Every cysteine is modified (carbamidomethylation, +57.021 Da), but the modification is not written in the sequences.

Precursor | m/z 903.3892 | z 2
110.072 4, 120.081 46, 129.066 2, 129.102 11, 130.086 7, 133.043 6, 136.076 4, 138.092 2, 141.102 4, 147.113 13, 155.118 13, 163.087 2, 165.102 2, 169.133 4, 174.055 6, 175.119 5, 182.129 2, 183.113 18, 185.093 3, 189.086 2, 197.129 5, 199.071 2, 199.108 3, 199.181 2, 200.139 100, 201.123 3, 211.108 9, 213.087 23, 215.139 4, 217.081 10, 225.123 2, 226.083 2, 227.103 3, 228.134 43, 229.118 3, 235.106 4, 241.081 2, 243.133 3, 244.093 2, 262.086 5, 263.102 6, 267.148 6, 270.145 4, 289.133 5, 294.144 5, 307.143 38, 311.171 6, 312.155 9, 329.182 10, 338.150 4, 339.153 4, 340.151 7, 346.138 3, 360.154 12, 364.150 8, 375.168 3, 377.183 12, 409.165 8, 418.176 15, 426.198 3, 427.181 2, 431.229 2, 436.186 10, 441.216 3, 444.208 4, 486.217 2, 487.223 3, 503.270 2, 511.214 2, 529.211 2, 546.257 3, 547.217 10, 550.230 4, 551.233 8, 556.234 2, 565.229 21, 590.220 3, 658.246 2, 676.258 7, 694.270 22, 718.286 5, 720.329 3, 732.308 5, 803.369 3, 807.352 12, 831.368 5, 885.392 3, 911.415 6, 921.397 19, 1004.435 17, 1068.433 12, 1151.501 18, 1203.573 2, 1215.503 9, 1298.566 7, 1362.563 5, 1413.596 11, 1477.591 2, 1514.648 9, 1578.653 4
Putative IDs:
  NLTDFFM(ox)NLEEECK - 0.99
Formula: C77H116N18O28S2; Share of listed intensity explained: 71%; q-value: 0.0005; Measured neutral mass: 1804.764 Da
Peak annotations: a2 at 200.139 | imm F at 120.081 | b2 at 228.134 | y2 at 307.143 | y5 at 694.270 | y4 at 565.229 | y7 at 921.397 | y9-64 at 1151.501 | y8-64 at 1004.435 | y3-18 at 418.176 | y1 at 147.113 | y6 at 807.352 | y8 at 1068.433 | y1-18 at 129.102 | y11-64 at 1413.596 | b3 at 329.182 | y3 at 436.186 | y4-18 at 547.217 | int TD at 217.081 | b2-17 at 211.108 | b3-17 at 312.155 | y9 at 1215.503 | y12-64 at 1514.648 | int TDF at 364.150 | y10-64 at 1298.566 | y1-17 at 130.086 | y5-18 at 676.258 | int DF at 263.102 | b3-18 at 311.171 | imm C(cam) at 133.043 | int M(ox)N at 262.086 | y2-18 at 289.133 | int LT-18 at 197.129 | y10 at 1362.563 | b4 at 444.208 | int DF-28 at 235.106 | y12 at 1578.653 | int LT at 215.139 | b6-18 at 720.329 | b4-18 at 426.198 | int LE at 243.133 | int TDF-18 at 346.138 | int M(ox)NL at 375.168 | int LE-18 at 225.123 | int TD-28 at 189.086 | b4-17 at 427.181 | y11 at 1477.591 | int TD-18 at 199.071 | int NLEE at 486.217

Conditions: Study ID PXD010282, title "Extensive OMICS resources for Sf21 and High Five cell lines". Species in the dataset: Spodoptera frugiperda and Trichoplusia ni. The sample: strain: Sf21; material: cells; extract: tryptic peptides, high pH reversed-phase prefractionated; method: MaxQuant Andromeda peak list, HCD FTMS. Protease: trypsin. The software merged each recognised isotope cluster into one peak at charge 1.